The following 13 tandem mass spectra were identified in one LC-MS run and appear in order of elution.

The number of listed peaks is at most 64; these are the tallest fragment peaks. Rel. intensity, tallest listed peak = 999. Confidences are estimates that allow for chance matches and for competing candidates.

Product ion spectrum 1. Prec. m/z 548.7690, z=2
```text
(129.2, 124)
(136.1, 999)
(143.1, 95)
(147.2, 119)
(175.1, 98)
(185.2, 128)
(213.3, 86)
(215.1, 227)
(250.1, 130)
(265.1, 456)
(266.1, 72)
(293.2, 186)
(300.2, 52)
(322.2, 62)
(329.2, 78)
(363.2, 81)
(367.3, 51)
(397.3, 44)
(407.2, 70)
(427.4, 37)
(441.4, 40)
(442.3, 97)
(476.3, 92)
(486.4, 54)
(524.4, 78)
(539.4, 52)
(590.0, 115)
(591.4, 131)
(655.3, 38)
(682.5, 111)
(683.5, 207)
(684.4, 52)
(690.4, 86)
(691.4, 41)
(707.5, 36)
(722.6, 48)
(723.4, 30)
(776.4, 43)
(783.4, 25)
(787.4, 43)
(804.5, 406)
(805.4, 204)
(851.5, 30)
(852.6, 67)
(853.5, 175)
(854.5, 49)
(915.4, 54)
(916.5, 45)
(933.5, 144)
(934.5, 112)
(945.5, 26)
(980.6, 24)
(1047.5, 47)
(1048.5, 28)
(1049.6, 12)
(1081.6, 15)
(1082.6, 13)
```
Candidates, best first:
1. YENVDLLCK 90%
Taxon: Homo sapiens
Ions assigned:
129.2 → y1-H2O
147.2 → y1
250.1 → y2
265.1 → a2
293.2 → b2
363.2 → y3
407.2 → b3
476.3 → y4
591.4 → y5
690.4 → y6
691.4 → y6 iso1
787.4 → y7-NH3
804.5 → y7
805.4 → y7 iso1
915.4 → y8-H2O
933.5 → y8

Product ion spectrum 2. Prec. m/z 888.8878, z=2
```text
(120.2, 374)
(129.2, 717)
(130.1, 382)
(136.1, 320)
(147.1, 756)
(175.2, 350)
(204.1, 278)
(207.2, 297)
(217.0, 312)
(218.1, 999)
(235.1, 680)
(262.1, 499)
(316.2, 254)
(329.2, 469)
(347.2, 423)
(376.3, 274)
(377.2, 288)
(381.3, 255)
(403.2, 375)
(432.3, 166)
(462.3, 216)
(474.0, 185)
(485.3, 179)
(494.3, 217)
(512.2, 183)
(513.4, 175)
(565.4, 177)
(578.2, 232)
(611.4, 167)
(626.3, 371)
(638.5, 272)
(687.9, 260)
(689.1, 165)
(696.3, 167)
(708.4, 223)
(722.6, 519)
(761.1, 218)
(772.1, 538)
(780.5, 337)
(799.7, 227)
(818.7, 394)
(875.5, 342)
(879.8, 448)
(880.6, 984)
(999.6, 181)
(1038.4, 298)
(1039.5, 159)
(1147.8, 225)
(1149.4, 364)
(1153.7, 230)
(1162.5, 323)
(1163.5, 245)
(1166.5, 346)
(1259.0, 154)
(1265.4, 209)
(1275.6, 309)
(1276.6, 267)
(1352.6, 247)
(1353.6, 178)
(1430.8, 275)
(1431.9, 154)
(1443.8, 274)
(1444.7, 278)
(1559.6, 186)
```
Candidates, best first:
1. FNYSVQEESDTCLGGK 90%
Taxon: Homo sapiens
Ions assigned:
129.2 → y1-H2O
136.1 → immonium Y
147.1 → y1
204.1 → y2
262.1 → b2
494.3 → b4-H2O
512.2 → b4
578.2 → y6
611.4 → b5
780.5 → y8
879.8 → p-H2O++
1038.4 → y10
1039.5 → y10 iso1
1166.5 → y11
1265.4 → y12
1352.6 → y13
1353.6 → y13 iso1

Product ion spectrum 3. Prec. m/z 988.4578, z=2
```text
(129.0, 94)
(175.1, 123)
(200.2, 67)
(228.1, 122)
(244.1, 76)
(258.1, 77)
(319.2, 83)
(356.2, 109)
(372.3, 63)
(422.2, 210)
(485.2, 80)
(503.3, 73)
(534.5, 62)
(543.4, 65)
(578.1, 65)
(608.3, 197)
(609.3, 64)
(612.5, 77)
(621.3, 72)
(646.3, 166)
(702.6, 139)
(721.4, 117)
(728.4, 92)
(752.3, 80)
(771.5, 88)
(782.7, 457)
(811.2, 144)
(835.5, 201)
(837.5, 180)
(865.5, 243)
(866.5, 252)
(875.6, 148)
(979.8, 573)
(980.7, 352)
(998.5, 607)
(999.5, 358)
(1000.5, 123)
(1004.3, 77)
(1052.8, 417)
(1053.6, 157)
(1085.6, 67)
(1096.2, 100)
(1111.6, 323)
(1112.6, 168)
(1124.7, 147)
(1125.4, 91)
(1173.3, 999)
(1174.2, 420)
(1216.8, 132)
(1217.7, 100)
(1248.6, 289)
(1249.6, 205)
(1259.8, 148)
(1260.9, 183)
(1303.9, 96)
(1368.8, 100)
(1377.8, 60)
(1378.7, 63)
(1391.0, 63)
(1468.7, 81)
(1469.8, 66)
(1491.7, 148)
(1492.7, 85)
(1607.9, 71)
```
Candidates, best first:
1. LNQENEHIYNLWCSGR 90%
Taxon: Homo sapiens
Ions assigned:
175.1 → y1
200.2 → a2
228.1 → b2
319.2 → y3
356.2 → b3
422.2 → y4
485.2 → b4
608.3 → y5
609.3 → y5 iso1
721.4 → y6
728.4 → b6
835.5 → y7
837.5 → a7
865.5 → b7
979.8 → p-H2O++
998.5 → y8
999.5 → y8 iso1
1111.6 → y9
1112.6 → y9 iso1
1248.6 → y10
1249.6 → y10 iso1
1368.8 → b11
1377.8 → y11
1378.7 → y11 iso1
1491.7 → y12
1492.7 → y12 iso1

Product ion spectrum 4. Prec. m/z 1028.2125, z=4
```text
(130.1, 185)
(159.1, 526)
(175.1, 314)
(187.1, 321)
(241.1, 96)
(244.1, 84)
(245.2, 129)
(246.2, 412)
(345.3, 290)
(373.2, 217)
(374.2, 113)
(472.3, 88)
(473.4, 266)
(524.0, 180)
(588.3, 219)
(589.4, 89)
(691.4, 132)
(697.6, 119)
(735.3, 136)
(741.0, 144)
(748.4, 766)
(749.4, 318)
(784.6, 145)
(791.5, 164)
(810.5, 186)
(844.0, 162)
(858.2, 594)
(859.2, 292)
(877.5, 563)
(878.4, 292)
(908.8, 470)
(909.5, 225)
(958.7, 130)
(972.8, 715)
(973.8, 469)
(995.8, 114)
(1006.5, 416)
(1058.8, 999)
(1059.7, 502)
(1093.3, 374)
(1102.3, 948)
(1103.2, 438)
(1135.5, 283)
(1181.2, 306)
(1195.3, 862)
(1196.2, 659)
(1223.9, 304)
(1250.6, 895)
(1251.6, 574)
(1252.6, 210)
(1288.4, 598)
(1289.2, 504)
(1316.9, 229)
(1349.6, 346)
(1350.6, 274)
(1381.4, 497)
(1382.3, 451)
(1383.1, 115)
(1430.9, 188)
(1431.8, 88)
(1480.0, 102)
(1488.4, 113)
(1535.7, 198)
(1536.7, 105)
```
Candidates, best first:
1. RGPGTPGPVARPSYSSFTQGDSWGEGEVDEEEGCDQVAR 90%
Taxon: Homo sapiens
Ions assigned:
159.1 → immonium W
175.1 → y1
246.2 → y2
345.3 → y3
473.4 → y4
524.0 → b11++
588.3 → y5
589.4 → y5 iso1
691.4 → y6
697.6 → b14++
735.3 → b22+++
741.0 → b15++
748.4 → y7
749.4 → y7 iso1
784.6 → b16++
791.5 → a9
858.2 → b17++
877.5 → y8
878.4 → y8 iso1
908.8 → b18++
972.8 → b19++
1006.5 → y9
1058.8 → b21++
1093.3 → b22-H2O++
1102.3 → b22++
1135.5 → y10
1195.3 → b23++
1223.9 → b24++
1250.6 → y11
1251.6 → y11 iso1
1288.4 → b25++
1316.9 → b26++
1349.6 → y12
1350.6 → y12 iso1
1381.4 → b27++
1430.9 → b28++
1488.4 → b29++
1535.7 → y14
1536.7 → y14 iso1

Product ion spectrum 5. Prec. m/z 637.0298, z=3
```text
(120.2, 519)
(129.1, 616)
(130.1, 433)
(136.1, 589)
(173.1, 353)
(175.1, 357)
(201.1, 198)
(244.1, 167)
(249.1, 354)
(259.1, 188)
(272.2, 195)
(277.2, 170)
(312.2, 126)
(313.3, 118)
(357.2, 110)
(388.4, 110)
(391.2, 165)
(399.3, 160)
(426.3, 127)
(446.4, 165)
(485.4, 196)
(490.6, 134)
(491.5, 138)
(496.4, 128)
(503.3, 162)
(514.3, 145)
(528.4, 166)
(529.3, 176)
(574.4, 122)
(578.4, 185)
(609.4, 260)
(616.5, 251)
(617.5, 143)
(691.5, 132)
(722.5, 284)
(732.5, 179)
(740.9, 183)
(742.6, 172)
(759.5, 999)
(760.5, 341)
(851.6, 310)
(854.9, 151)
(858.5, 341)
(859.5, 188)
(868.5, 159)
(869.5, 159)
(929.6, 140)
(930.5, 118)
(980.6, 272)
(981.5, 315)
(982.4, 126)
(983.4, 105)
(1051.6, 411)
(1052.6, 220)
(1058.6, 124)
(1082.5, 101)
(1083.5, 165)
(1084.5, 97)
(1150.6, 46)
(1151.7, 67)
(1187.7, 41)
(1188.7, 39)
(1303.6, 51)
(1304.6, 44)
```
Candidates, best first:
1. KGVNPLLEEAVGQQSLVK 99%
Modified residues: none
Monoisotopic mass: 1908.0680 Da
Taxon: Homo sapiens
Ions assigned:
129.1 → y1-H2O
249.1 → b5++
399.3 → b4
426.3 → b8++
446.4 → y4
496.4 → b5
574.4 → y5
609.4 → b6
722.5 → b7
732.5 → b14++
759.5 → y7
760.5 → y7 iso1
851.6 → b8
858.5 → y8
859.5 → y8 iso1
929.6 → y9
980.6 → b9
1051.6 → b10
1052.6 → b10 iso1
1058.6 → y10
1150.6 → b11
1187.7 → y11

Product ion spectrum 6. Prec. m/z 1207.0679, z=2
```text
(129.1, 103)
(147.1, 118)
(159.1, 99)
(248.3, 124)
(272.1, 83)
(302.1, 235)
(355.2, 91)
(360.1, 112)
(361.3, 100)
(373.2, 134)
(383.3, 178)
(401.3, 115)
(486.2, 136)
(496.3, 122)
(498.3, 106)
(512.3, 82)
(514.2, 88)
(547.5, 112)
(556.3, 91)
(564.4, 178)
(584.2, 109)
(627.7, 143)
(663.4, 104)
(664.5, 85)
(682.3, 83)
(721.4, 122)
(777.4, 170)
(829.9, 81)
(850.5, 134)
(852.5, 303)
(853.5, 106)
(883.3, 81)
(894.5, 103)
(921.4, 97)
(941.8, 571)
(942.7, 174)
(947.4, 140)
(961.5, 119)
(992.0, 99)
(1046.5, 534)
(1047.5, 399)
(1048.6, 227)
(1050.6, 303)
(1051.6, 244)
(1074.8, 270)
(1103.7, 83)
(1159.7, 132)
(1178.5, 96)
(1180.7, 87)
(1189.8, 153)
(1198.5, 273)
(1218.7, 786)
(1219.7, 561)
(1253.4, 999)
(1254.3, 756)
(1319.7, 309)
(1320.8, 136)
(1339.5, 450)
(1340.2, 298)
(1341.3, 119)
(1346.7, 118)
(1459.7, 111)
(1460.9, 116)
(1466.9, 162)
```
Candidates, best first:
1. EGDVLSNCEFTPAPTPQEHLTK 90%
Taxon: Homo sapiens
Ions assigned:
129.1 → y1-H2O
147.1 → y1
159.1 → a2
248.3 → y2
302.1 → b3
373.2 → a4
383.3 → b4-H2O
486.2 → a5
496.3 → b5-H2O
498.3 → y4
514.2 → b5
852.5 → y7
853.5 → y7 iso1
947.4 → b9
1050.6 → y9
1051.6 → y9 iso1
1103.7 → y10-H2O
1178.5 → b11-NH3
1218.7 → y11
1219.7 → y11 iso1
1319.7 → y12
1320.8 → y12 iso1
1466.9 → y13

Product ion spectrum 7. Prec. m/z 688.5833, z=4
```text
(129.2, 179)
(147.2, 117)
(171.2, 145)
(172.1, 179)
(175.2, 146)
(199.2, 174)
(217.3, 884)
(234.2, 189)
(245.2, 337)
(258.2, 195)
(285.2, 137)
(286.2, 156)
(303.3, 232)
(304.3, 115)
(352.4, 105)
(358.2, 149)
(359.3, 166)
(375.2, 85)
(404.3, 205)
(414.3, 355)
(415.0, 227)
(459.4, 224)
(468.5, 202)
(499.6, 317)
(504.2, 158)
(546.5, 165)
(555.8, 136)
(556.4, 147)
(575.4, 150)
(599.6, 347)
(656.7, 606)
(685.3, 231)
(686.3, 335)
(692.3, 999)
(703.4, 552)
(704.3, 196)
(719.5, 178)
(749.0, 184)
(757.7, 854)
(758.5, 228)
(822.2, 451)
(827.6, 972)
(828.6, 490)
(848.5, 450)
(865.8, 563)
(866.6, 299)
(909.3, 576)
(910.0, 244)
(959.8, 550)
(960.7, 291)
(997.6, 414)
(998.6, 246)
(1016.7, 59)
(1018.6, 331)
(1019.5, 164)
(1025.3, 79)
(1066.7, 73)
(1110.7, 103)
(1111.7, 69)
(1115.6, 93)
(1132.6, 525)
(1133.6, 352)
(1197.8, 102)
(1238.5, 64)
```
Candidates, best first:
1. QDMEQAMTSSEMANSLGLPALKDRK 99%
Modified residues: none
Monoisotopic mass: 2750.3037 Da
Taxon: Homo sapiens
Ions assigned:
129.2 → y1-H2O
147.2 → y1
285.2 → y2-H2O
286.2 → y2-NH3
303.3 → y2
352.4 → b6++
358.2 → b3-NH3
375.2 → b3
414.3 → y7++
468.5 → b8++
499.6 → y9++ or y14-H2O+++
504.2 → b4
546.5 → y4
599.6 → y11++
656.7 → y12++
685.3 → b12++ or b6-H2O
686.3 → b6-NH3
692.3 → y13++
703.4 → b6
704.3 → b6 iso1
757.7 → y14++
822.2 → y15++
827.6 → y7
828.6 → y7 iso1
865.8 → y16++
909.3 → y17++
959.8 → y18++
997.6 → y9
998.6 → y9 iso1
1025.3 → y19++
1110.7 → y10
1111.7 → y10 iso1
1115.6 → y21-H2O++
1197.8 → y11
1238.5 → b11

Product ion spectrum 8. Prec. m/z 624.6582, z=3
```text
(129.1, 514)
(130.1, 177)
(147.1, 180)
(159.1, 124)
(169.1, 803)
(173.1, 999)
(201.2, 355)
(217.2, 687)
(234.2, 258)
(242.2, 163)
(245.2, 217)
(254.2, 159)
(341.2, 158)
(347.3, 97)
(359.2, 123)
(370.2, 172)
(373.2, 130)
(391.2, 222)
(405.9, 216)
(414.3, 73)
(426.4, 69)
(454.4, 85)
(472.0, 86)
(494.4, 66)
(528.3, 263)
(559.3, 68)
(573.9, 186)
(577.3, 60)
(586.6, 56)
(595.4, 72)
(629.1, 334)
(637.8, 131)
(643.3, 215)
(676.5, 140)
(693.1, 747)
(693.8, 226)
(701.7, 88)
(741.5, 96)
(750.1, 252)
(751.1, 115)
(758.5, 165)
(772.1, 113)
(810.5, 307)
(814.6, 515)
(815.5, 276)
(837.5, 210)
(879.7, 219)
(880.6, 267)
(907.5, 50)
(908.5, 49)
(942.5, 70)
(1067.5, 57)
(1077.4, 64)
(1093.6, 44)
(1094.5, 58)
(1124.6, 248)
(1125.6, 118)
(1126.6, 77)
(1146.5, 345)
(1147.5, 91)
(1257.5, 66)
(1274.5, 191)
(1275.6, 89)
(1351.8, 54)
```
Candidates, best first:
1. LMEFNLGTDKQTFLSK 99%
Modified residues: none
Monoisotopic mass: 1870.9499 Da
Taxon: Homo sapiens
Ions assigned:
129.1 → y1-H2O
147.1 → y1
217.2 → a2
234.2 → y2
245.2 → b2
347.3 → y3
426.4 → y7++
494.4 → y4
577.3 → y5-H2O
595.4 → y5
676.5 → y12++
750.1 → y13++
814.6 → y14++
1067.5 → y9
1124.6 → y10
1125.6 → y10 iso1
1351.8 → y12

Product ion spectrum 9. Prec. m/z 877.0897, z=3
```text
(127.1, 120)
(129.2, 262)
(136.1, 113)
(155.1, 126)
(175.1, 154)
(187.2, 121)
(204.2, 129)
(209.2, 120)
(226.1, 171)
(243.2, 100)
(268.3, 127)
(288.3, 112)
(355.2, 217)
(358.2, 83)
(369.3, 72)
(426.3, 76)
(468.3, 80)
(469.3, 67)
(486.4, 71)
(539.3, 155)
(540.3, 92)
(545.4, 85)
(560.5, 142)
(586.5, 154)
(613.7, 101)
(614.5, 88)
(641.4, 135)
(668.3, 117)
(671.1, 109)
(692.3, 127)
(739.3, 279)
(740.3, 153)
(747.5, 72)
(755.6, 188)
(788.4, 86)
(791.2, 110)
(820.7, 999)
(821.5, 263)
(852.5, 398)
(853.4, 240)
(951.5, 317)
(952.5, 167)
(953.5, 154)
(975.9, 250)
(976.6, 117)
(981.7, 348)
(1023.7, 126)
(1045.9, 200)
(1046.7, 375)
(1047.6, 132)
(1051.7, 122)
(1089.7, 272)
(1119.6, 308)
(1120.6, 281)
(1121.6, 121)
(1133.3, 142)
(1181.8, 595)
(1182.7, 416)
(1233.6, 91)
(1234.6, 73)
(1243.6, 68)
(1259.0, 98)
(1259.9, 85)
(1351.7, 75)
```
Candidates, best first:
1. IGPPSSPSATDKEENPAVLAENCFR 90%
Taxon: Homo sapiens
Ions assigned:
175.1 → y1
268.3 → b3
539.3 → y4 or b6
668.3 → y5
739.3 → y6
740.3 → y6 iso1
788.4 → y22+++
820.7 → y23+++
852.5 → y7
853.4 → y7 iso1
951.5 → y8
952.5 → y8 iso1
981.7 → b20++
1045.9 → y19++ or b21++
1089.7 → y20++
1119.6 → y10
1133.3 → y21++
1181.8 → y22++
1233.6 → y11
1234.6 → y11 iso1
1259.0 → y24++

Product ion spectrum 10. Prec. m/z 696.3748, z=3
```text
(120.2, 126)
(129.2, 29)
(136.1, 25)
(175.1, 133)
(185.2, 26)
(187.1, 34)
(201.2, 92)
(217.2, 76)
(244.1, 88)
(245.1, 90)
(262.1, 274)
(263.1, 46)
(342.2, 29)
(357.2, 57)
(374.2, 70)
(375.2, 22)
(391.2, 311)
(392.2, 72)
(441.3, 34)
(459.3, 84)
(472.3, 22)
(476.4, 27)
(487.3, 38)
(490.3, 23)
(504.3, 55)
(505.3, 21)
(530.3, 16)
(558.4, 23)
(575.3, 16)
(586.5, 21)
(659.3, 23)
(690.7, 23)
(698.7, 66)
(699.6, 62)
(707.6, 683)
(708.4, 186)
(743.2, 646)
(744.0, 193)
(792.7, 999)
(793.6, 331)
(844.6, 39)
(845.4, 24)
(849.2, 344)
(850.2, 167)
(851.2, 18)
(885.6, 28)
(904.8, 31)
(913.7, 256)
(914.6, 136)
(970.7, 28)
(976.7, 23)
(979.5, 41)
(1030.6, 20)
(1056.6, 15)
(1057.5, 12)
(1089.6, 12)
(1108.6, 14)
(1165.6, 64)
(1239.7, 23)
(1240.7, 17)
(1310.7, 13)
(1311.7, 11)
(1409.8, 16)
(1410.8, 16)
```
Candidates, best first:
1. FNEIVAPGSVQCLAVLRDR 90%
Taxon: Homo sapiens
Ions assigned:
120.2 → immonium F
175.1 → y1
244.1 → b2-H2O
245.1 → b2-NH3
262.1 → b2
374.2 → b3-NH3
375.2 → b3-NH3 iso1
391.2 → b3
392.2 → b3 iso1
476.4 → a4
487.3 → b4-NH3
504.3 → b4
505.3 → b4 iso1
690.7 → p-H2O+++
707.6 → y13++
743.2 → y14++
792.7 → y15++
849.2 → y16++
913.7 → y17++
970.7 → y18++

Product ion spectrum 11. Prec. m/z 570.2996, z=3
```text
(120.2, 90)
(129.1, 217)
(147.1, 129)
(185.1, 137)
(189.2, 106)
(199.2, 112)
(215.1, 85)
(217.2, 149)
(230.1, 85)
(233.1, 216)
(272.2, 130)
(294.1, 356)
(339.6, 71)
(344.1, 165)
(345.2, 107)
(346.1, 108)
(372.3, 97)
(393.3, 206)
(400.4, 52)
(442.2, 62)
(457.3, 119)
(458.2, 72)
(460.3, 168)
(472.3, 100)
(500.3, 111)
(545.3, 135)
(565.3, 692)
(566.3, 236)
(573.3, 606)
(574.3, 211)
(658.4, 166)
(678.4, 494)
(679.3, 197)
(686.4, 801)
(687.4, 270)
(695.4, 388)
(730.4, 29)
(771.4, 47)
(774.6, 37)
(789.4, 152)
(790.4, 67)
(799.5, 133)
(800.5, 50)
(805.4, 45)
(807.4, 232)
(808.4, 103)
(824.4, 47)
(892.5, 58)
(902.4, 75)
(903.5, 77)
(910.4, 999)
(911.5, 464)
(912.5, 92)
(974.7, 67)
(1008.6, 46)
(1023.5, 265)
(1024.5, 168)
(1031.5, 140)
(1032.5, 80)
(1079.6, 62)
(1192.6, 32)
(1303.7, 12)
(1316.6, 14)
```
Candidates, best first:
1. TKDDIIICEIGDVFK 90%
Taxon: Homo sapiens
Ions assigned:
120.2 → immonium F
129.1 → y1-H2O
147.1 → y1
230.1 → b2
294.1 → y2
339.6 → y6++
393.3 → y3
400.4 → b7++
442.2 → b4-H2O
460.3 → b4
545.3 → a5
565.3 → y5
566.3 → y5 iso1
573.3 → b5
574.3 → b5 iso1
658.4 → a6
678.4 → y6
679.3 → y6 iso1
686.4 → b6
687.4 → b6 iso1
789.4 → y7-H2O
799.5 → b7
800.5 → b7 iso1
807.4 → y7
808.4 → y7 iso1
892.5 → y8-H2O
902.4 → b8
910.4 → y8
911.5 → y8 iso1
1023.5 → y9
1024.5 → y9 iso1
1031.5 → b9
1032.5 → b9 iso1
1316.6 → b12

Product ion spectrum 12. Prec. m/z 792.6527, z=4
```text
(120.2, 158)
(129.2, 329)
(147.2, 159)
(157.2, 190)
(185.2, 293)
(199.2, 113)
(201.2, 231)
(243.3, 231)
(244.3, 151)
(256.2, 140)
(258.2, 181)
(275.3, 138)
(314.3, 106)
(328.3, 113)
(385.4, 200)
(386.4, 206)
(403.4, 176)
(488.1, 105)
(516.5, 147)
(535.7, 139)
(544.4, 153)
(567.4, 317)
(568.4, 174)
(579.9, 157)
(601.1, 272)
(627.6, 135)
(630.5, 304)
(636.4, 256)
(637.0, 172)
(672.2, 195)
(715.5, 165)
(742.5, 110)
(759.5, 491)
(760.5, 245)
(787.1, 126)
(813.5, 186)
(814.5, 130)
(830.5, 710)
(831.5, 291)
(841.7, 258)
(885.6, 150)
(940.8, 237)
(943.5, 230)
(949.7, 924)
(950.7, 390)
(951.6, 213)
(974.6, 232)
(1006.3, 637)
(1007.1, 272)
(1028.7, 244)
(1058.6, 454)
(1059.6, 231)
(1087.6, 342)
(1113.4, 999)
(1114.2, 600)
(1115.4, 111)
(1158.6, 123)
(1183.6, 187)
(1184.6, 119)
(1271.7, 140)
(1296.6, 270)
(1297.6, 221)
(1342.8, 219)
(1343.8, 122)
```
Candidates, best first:
1. TGTLHEACEQLLKEQSELVDLAENIQQK 90%
Taxon: Homo sapiens
Ions assigned:
129.2 → y1-H2O
147.2 → y1
258.2 → y2-NH3
275.3 → y2
385.4 → y3-H2O
403.4 → y3
516.5 → y4
535.7 → b10++
630.5 → y5
759.5 → y6
760.5 → y6 iso1
813.5 → b8 or y7-NH3
830.5 → y7
831.5 → y7 iso1
841.7 → b15++
943.5 → y8
949.7 → b17++
1006.3 → b18++
1058.6 → y9
1059.6 → y9 iso1
1113.4 → b20++
1183.6 → b11
1184.6 → b11 iso1
1296.6 → b12
1297.6 → b12 iso1

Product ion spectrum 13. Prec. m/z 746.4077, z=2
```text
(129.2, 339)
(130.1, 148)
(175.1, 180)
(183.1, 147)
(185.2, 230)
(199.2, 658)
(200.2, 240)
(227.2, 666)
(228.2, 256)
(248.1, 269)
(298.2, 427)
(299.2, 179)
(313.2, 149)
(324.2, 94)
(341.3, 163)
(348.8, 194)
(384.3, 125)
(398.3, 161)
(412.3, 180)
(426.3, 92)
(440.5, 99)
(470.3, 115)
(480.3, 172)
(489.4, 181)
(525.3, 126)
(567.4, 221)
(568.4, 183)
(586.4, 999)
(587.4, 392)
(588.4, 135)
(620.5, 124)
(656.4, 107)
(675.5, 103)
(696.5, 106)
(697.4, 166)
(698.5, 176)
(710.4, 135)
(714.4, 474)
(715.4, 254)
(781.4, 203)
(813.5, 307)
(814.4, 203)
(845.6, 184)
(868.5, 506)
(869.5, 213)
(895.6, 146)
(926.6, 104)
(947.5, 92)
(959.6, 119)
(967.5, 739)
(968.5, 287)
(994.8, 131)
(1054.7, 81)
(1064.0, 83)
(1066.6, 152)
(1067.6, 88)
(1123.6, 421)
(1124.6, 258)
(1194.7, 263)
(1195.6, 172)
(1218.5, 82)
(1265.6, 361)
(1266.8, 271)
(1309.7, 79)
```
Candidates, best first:
1. LLAAGVVSAMVCMVK 90%
Taxon: Homo sapiens
Ions assigned:
129.2 → y1-H2O
199.2 → a2
227.2 → b2
298.2 → b3
341.3 → a4
398.3 → a5
426.3 → b5
480.3 → y4
525.3 → b6
710.4 → y6
781.4 → y7
868.5 → y8
869.5 → y8 iso1
895.6 → b10-H2O
967.5 → y9
968.5 → y9 iso1
1066.6 → y10
1067.6 → y10 iso1
1123.6 → y11
1124.6 → y11 iso1
1194.7 → y12
1195.6 → y12 iso1
1265.6 → y13
1266.8 → y13 iso1

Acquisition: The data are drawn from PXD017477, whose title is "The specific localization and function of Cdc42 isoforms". Sample origin: Homo sapiens. GFP-Trap pull-down from transfected HEK cell lysates, on-bead trypsin/LysC digestion, C18 StageTip desalting; nanoLC C18 50 cm, 100 min gradient, Orbitrap Fusion with HCD and ion-trap MS/MS; Sequest HT/Proteome Discoverer search results (.msf). The sample: strain: HEK; material: cell lysate; extract: GFP-Trap immunoprecipitation, on-bead trypsin/LysC digest; time: 2 days after transfection. enzyme=trypsin. Acquisition: HCD on Orbitrap Fusion. The fragment scans are low resolution (about ±0.5 m/z).